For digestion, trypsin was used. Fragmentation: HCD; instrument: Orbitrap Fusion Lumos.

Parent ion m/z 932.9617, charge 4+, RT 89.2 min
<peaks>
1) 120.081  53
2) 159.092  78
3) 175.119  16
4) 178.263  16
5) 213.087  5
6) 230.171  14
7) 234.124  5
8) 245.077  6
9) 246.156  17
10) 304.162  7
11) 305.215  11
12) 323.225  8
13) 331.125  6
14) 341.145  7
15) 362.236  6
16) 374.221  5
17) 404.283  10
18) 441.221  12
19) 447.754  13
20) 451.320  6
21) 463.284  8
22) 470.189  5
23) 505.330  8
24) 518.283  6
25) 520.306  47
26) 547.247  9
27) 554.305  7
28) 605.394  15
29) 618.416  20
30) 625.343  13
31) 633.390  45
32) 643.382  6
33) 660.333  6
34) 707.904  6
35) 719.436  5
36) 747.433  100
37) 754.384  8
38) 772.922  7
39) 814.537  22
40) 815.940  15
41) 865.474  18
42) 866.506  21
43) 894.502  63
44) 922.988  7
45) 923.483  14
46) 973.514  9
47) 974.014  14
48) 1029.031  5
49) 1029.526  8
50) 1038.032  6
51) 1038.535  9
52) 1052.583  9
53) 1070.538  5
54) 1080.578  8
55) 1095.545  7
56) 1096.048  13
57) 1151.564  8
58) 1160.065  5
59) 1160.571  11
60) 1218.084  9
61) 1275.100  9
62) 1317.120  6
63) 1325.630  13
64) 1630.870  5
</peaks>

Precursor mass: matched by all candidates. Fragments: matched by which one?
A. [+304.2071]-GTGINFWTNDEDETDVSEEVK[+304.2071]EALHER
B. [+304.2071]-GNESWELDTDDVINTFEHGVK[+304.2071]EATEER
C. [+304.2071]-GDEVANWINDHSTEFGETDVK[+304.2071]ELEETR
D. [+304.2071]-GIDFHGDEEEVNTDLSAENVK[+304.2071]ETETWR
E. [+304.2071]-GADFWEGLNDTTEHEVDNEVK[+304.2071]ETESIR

A fits best.

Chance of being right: 99%
Assigned peaks: 175.119 y1, 304.162 y2, 441.221 y3, 554.305 y4, 625.343 y5, 754.384 y6, 643.382 y8(2+), 707.904 y9(2+), 1630.870 y11, 815.940 y11(2+), 865.474 y12(2+), 922.988 y13(2+), 973.514 y14(2+), 1038.032 y15(2+), 1095.545 y16(2+), 1160.065 y17(2+), 362.236 b1, 463.284 b2, 520.306 b3, 633.390 b4, 747.433 b5, 894.502 b6, 1080.578 b7, 1029.031 y15-H2O(2+), 1029.526 y15-NH3(2+), 1151.564 y17-NH3(2+), 605.394 a4, 719.436 a5, 866.506 a6, 1052.583 a7, 245.077 internal-DE, 331.125 internal-TND, 120.081 immonium F, 159.092 immonium W, 305.215 intact tag, 923.483 y13(2+)+i, 974.014 y14(2+)+i, 1038.535 y15(2+)+i, 1096.048 y16(2+)+i, 1160.571 y17(2+)+i
Apparently also in the isolation window: [+304.2071]-VTLPVPDQEGQEEFYVLGEDAR (3+), giving 246.156 y2, 505.330 b2, 547.247 y5, 618.416 b3, 660.333 y6, 814.537 b5